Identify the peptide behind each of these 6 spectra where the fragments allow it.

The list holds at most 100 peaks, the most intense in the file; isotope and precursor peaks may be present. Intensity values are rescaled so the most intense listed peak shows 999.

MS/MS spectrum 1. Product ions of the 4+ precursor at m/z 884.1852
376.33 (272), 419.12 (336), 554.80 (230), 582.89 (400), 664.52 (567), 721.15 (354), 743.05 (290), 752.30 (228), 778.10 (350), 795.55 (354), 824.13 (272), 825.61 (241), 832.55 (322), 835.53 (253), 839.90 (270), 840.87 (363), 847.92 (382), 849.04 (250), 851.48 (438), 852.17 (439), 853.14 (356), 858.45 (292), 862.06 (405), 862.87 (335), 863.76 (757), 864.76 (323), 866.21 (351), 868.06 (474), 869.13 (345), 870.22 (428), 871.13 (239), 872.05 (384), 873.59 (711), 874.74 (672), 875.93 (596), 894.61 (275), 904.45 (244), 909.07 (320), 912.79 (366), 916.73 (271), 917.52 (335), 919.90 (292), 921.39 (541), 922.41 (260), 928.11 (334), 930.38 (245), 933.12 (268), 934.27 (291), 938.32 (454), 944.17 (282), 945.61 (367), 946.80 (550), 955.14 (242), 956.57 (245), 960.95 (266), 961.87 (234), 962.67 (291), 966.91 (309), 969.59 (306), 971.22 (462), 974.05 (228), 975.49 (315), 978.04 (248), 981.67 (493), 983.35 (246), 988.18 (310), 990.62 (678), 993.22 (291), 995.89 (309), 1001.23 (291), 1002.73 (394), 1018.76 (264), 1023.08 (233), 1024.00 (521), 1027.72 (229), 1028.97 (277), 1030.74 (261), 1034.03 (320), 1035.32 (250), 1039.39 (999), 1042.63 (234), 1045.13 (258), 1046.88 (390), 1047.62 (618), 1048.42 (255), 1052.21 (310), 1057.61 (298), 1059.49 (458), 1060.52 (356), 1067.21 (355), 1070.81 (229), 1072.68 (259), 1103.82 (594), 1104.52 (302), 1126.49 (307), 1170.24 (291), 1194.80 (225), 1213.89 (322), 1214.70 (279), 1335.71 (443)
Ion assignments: y3 at 419.12, y7 at 962.67, y8 at 1059.49, y17(2+) at 1046.88, y18(2+) at 1103.82, y20(2+) at 1213.89, b5(2+) at 376.33, b10(2+) at 582.89, b11(2+) at 664.52, b12(2+) at 721.15, b13(2+) at 778.10, b16(2+) at 945.61, b17(2+) at 1002.73, b18(2+) at 1067.21, b21(3+) at 825.61, y8 isotope at 1060.52
Likeliest peptide: (tmt)-LITHGLGGEGYLNFMGNEFGHPEWLDFPR as its M+1 isotope
Reliability: 85%
Runners-up: something else (prob. 15%)
Modified residues: a TMT 6/10/11-plex tag on the N-terminus
Intensity explained: 17%
Order not fixed by the main ion series: L1-G5, L6-E9, F14-G16, F19-H21, E23-D26, F27-R29

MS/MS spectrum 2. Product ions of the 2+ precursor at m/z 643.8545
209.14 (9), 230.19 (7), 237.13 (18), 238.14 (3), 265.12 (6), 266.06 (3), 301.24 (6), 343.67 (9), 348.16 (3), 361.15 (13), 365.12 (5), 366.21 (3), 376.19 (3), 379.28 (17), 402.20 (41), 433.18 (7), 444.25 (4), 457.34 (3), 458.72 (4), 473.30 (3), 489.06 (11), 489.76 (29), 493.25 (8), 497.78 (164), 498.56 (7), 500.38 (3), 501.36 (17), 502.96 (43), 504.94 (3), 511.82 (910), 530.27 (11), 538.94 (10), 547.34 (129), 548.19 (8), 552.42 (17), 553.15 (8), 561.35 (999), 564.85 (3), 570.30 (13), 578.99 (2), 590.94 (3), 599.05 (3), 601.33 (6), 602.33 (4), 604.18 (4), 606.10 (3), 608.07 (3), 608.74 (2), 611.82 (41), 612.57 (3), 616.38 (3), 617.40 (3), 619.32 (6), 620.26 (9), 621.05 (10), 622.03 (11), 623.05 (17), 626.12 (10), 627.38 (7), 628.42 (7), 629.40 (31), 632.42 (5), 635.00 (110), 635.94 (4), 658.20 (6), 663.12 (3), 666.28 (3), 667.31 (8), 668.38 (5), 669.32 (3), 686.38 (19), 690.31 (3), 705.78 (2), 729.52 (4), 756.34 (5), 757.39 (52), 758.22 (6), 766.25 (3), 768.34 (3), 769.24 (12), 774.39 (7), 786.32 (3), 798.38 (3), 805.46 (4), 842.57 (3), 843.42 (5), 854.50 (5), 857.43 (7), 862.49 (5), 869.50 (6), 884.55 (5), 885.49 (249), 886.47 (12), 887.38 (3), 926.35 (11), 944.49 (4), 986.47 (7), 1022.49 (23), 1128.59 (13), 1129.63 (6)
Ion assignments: b4 at 629.40, b6 at 757.39, b8 at 1022.49, b8(2+) at 511.82, b9(2+) at 561.35, b8-H2O(2+) at 502.96, y8 or b7 at 885.49, parent-H2O(2+) at 635.00, b6 isotope at 758.22
Likeliest peptide: (tmt)-ATVQGAQHVF
Reliability: 99%
Modified residues: a TMT 6/10/11-plex tag on the N-terminus
Intensity explained: 72%
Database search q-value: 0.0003
Order not fixed by the main ion series: A1-Q4, G5-A6, Q7-H8

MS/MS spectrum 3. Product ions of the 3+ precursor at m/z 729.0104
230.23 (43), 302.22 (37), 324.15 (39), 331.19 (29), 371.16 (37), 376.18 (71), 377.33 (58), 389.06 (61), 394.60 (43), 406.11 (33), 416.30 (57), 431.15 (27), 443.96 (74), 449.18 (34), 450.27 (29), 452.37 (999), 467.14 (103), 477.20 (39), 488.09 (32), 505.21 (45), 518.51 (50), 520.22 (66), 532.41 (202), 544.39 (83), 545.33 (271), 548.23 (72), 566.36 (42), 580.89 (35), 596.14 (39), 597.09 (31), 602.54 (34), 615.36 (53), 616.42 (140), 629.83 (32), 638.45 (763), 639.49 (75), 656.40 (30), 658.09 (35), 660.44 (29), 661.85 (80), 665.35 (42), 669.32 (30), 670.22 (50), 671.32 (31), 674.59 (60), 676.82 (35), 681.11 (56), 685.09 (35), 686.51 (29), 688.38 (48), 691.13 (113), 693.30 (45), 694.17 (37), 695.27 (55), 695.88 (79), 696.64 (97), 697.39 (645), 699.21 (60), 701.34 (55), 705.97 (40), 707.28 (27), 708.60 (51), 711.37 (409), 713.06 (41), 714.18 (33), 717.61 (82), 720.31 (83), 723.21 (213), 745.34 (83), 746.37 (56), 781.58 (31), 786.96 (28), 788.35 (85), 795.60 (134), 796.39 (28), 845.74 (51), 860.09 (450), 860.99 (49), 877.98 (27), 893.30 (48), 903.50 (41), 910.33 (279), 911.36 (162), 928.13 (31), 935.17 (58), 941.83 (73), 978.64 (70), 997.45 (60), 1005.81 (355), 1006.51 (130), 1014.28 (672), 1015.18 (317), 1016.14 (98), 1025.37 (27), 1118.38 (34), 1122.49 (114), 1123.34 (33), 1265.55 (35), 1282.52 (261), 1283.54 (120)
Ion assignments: y3 at 467.14, y4 at 596.14, y7 at 910.33, y8 at 1025.37, y9 at 1122.49, y10 at 1282.52, y12(2+) at 877.98, b2 at 431.15, b3 at 788.35, b4 at 903.50, b4(2+) at 452.37, b5(2+) at 532.41, b7(2+) at 638.45, b10(2+) at 795.60, b11(2+) at 860.09, b13(2+) at 1005.81, y3-H2O at 449.18, y5-H2O at 707.28, parent-H2O(3+) at 723.21, y7 isotope at 911.36, y9 isotope at 1123.34, y10 isotope at 1283.54
Likeliest peptide: (tmt)-SNK(tmt)DC(cam)PDNAEEYER
Reliability: 99%
Modified residues: a TMT 6/10/11-plex tag on the N-terminus, a TMT 6/10/11-plex tag on K3 and carbamidomethylation on C5
Intensity explained: 42%
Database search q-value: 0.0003
Order not fixed by the main ion series: S1-N2, N8-E10, Y12-E13

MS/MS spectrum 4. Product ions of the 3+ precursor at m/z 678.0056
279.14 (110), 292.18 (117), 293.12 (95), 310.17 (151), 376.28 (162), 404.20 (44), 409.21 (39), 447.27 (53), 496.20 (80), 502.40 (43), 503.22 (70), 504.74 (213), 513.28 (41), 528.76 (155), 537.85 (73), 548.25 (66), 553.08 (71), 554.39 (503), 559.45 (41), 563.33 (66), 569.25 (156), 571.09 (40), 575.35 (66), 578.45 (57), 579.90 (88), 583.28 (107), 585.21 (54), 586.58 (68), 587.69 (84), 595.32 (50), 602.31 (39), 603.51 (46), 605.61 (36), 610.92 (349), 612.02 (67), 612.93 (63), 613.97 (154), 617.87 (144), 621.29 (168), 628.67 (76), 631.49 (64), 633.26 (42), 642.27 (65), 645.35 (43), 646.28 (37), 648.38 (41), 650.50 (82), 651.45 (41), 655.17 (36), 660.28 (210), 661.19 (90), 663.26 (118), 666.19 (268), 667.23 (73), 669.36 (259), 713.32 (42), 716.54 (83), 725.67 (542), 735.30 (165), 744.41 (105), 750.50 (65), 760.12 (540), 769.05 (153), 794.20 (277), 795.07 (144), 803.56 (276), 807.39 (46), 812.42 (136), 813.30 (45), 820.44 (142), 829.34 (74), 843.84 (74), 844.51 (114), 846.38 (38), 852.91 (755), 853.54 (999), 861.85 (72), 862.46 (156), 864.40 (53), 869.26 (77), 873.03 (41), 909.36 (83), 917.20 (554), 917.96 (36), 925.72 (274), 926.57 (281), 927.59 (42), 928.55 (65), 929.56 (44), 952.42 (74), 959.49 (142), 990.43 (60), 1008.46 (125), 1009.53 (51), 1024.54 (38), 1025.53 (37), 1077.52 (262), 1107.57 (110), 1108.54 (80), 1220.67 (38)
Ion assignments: y2 at 310.17, y3 at 409.21, y4 at 496.20, y5 at 583.28, y7 at 812.42, y9 at 1024.54, b6 at 909.36, b7 at 1008.46, b8 at 1107.57, b8(2+) at 554.39, b9 at 1220.67, b9(2+) at 610.92, b11(2+) at 725.67, b12(2+) at 769.05, y2-H2O at 292.18, b11-H2O(2+) at 716.54, b12-H2O(2+) at 760.12, b13-H2O(2+) at 803.56, b14-H2O(2+) at 852.91, b15-H2O(2+) at 917.20, a3 at 502.40, y7 isotope at 813.30, b7 isotope at 1009.53, b8 isotope at 1108.54
Likeliest peptide: (tmt)-DQGYTDVVLQTSSVQY
Reliability: 90%
Modified residues: a TMT 6/10/11-plex tag on the N-terminus
Intensity explained: 38%
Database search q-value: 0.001
Order not fixed by the main ion series: D1-D6, Q10-T11, Q15-Y16

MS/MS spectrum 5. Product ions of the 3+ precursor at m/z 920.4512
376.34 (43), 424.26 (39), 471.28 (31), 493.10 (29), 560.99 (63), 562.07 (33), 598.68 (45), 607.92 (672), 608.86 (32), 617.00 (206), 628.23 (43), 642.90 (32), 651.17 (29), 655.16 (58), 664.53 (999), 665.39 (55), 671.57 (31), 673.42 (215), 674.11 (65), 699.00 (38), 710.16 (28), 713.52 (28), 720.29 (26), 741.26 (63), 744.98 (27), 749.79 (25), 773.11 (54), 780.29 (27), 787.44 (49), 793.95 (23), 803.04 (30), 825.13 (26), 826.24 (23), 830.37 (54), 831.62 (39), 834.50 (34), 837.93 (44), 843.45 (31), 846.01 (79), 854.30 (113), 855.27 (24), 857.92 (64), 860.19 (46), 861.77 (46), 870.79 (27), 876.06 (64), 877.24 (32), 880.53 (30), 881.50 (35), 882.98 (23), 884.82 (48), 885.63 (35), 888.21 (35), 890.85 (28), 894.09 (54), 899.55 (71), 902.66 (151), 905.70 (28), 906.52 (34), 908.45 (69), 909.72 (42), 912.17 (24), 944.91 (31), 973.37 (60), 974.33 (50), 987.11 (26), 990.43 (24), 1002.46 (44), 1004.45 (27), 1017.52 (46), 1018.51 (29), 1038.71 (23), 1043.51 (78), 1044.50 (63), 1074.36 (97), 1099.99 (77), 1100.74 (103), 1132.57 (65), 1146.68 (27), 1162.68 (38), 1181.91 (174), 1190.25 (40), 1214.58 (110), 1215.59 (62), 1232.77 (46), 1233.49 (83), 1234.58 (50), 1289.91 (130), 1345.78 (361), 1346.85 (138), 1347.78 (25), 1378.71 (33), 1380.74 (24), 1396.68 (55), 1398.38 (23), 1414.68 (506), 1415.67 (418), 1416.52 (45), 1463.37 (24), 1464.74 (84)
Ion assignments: y6 at 787.44, y12 at 1414.68, b2 at 471.28, b4 at 671.57, b6 at 843.45, b9 at 1232.77, b9(2+) at 617.00, b10 at 1345.78, b10(2+) at 673.42, b19(2+) at 1181.91, b21(2+) at 1289.91, b9-H2O at 1214.58, b10 isotope at 1346.85, y12 isotope at 1415.67
Likeliest peptide: (tmt)-IQSLGDC(cam)QTIPGDTAWLLYDTY
Reliability: 90%
Modified residues: a TMT 6/10/11-plex tag on the N-terminus and carbamidomethylation on C7
Intensity explained: 31%
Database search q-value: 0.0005
Order not fixed by the main ion series: I1-Q2, S3-L4, G5-D6, C7-T9, P11-W16, L17-Y19, D20-T21

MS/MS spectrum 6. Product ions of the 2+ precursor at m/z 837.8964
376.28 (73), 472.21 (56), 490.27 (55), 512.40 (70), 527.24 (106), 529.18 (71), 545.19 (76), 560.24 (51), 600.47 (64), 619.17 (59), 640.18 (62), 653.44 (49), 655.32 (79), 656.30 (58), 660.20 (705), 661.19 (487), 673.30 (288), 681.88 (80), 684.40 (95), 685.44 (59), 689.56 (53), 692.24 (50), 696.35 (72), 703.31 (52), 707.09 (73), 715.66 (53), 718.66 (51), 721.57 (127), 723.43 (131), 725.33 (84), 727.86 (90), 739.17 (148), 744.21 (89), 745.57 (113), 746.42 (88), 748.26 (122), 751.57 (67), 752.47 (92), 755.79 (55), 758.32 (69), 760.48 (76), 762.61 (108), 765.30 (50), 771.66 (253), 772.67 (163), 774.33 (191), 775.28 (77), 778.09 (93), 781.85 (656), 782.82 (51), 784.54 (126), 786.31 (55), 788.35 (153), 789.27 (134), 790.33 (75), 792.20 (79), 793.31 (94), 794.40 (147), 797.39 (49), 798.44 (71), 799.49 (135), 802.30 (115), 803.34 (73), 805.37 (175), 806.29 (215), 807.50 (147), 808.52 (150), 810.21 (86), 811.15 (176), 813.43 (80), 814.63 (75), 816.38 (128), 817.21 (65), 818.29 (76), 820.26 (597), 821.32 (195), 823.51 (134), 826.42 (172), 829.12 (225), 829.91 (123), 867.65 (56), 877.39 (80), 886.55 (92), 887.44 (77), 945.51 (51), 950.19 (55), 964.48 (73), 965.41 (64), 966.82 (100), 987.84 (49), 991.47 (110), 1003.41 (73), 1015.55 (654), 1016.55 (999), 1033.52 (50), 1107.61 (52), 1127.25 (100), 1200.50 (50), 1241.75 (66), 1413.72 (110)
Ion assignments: y6 at 660.20, y9 at 991.47, b4 at 684.40, b5 at 799.49, b6 at 886.55, b7 at 1015.55, y5-H2O at 545.19, parent-H2O(2+) at 829.12
Likeliest peptide: (tmt)-LLDLDSEPQGDED
Reliability: 40%
Runners-up: something else (prob. 60%)

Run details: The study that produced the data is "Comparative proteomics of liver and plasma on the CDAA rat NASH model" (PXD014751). The biological source of the sample is Rattus norvegicus. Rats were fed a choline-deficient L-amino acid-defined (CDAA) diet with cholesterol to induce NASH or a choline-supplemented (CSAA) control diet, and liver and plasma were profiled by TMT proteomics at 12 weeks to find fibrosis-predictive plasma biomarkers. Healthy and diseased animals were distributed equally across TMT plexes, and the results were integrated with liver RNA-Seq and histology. Sample details: strain: Han Wistar (RjHan:WI); time: 12 weeks on diet; diet: CDAA and CSAA animals mixed in one TMT plex. Proteins were cut into peptides with trypsin. Instrument: Orbitrap Fusion Lumos; fragmentation: CID. Fragment m/z values are accurate only to about 0.5.